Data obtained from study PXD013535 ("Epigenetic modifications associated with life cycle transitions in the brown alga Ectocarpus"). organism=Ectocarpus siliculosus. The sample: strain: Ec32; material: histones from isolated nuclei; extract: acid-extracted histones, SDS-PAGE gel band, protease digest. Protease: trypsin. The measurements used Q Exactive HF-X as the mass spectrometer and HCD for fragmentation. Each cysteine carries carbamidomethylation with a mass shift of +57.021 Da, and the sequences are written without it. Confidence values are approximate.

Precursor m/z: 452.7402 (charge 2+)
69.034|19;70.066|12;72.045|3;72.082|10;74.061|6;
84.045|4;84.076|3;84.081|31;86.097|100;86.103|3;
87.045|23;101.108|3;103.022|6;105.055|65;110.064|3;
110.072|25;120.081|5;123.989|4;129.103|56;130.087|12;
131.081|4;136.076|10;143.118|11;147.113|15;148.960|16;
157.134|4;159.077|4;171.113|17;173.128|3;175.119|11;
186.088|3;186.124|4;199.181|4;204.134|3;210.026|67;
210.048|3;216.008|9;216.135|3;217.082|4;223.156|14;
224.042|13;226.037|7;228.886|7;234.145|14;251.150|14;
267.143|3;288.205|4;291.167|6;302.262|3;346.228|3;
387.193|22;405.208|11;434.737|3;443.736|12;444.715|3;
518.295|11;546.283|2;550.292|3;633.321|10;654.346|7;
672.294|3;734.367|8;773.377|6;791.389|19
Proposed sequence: LGTDINGSK (0.99)
Modifications: none
Formula: C37H65N11O15
Intensity explained: 44%
Cleavages seen: 8 of 8
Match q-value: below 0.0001
Source protein: Mitochondrial import inner membrane translocase subunit TIM22 (TIM22, D7FZK2)
Location: 133-141
Taxon: Ectocarpus siliculosus
Observed mass: 903.466 Da
Residues whose order the peaks leave open: none
Interpreted peaks:
| m/z | ion |
|---|---|
| 74.061 | Imm-T |
| 84.081 | Imm-K-17 |
| 86.097 | Imm-L/I |
| 101.108 | Imm-K |
| 129.103 | y1-18 |
| 130.087 | y1-17 |
| 143.118 | a2 |
| 147.113 | y1 |
| 171.113 | b2 |
| 216.135 | y2-18 |
| 234.145 | y2 |
| 291.167 | y3 |
| 405.208 | y4 |
| 443.736 | precursor-18^2 |
| 518.295 | y5 |
| 633.321 | y6 |
| 734.367 | y7 |
| 773.377 | y8-18 |
| 791.389 | y8 |